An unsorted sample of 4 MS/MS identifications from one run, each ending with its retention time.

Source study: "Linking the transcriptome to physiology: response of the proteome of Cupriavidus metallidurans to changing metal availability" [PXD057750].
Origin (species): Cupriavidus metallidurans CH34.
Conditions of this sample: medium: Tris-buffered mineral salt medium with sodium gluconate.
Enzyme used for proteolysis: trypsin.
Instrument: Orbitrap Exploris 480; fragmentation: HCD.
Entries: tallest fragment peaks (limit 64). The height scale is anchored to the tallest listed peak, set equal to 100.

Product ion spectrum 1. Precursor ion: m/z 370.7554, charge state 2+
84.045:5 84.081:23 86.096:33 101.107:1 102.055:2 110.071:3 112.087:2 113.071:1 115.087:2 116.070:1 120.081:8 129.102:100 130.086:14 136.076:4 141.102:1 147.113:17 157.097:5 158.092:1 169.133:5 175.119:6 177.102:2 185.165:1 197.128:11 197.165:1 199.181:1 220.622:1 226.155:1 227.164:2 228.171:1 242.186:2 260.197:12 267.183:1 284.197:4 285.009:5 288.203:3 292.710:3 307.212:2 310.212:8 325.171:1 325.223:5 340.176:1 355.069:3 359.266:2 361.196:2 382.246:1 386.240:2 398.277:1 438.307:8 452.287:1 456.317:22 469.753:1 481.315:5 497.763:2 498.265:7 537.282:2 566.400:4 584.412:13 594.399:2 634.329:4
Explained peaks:
immonium K-NH3	84.08
immonium L/I	86.10
immonium K	101.11
a2	129.10
y1-NH3	130.09
y1	147.11
b2	157.10
internal PV-CO	169.13
internal PV	197.13
internal KP	226.16
internal VK	228.17
y2-H2O	242.19
y2	260.20
b3-H2O	267.18
y5-NH3++	284.20
y5++	292.71
internal PVL	310.21
internal VKP	325.22
y3	359.27
b4	382.25
y4-H2O	438.31
y4	456.32
b5	481.32
a6	566.40
y5	584.41
b6	594.40
Proposed sequence: GVKPVLK
Probability: 98%
Runners-up: -
Recorded at 39.9 min

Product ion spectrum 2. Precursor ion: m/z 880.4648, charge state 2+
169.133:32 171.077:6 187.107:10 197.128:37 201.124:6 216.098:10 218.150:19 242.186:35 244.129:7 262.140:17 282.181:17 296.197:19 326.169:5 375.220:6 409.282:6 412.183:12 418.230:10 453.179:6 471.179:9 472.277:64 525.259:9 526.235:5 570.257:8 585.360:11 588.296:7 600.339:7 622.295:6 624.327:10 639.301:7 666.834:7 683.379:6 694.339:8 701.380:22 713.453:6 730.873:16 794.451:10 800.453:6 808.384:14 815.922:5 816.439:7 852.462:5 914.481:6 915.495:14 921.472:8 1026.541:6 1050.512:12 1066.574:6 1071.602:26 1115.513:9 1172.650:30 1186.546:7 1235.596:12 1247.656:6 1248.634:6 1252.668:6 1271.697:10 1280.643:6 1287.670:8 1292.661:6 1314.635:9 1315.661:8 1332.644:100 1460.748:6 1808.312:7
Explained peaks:
b2	187.11
y2-NH3	201.12
y2	218.15
b3-H2O	282.18
internal PGQE	412.18
y4	418.23
y12++	666.83
y6	694.34
y13++	730.87
y7	808.38
y8	921.47
y9	1050.51
b10	1066.57
y11	1235.60
y12-H2O	1314.64
y12	1332.64
y13	1460.75
Proposed sequence: VSLKPGQEINFEAEAK
Probability: 99%
Runners-up: -
Recorded at 79.4 min

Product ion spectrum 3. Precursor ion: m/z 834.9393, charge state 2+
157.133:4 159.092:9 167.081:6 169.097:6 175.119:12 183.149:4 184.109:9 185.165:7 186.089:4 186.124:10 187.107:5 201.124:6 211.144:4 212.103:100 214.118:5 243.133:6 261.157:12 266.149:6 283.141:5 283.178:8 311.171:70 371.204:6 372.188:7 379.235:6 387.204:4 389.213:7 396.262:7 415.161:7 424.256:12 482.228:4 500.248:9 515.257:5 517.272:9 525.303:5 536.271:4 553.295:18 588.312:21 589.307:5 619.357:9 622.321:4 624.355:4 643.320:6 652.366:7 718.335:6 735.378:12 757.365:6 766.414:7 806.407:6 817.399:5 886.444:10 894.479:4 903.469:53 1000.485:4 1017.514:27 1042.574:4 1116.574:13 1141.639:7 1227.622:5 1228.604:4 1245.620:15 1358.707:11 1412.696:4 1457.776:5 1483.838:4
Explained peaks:
internal PA	169.10
a2	184.11
internal NV-CO	186.12
b2	212.10
internal NV	214.12
internal LE	243.13
y2	261.16
internal NPA	283.14
a3	283.18
b3	311.17
y3-H2O	371.20
y3-NH3	372.19
internal PAFA	387.20
y3	389.21
a4	396.26
b4	424.26
y4-NH3	500.25
y4	517.27
a5	525.30
b5-NH3	536.27
b5	553.30
y5	588.31
internal PAFAQQ	643.32
b6	652.37
y6	735.38
b7	766.41
y7	806.41
y8-NH3	886.44
y8	903.47
y9-NH3	1000.49
y9	1017.51
y10	1116.57
y11-H2O	1227.62
y11-NH3	1228.60
y11	1245.62
y12	1358.71
y13	1457.78
Proposed sequence: PNVLEVNPAFAQQNK
Probability: 99%
Runners-up: -
Recorded at 157.1 min

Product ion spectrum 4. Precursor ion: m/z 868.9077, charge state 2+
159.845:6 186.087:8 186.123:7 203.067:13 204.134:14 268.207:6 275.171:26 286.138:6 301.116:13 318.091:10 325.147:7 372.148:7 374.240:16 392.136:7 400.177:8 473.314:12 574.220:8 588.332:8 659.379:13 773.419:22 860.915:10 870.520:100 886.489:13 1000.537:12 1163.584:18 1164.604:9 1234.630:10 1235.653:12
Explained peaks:
internal GQ	186.09
y2-H2O	186.12
b2	203.07
y2	204.13
y3	275.17
internal ADV	286.14
internal DGQ	301.12
b3	318.09
internal DGQA	372.15
y4	374.24
y5	473.31
b6	574.22
y6	588.33
y7	659.38
y8	773.42
y9	886.49
y10	1000.54
y11	1163.58
y12	1234.63
Proposed sequence: SDDGQAYNINADVVAGK
Probability: 99%
Runners-up: -
Recorded at 61.0 min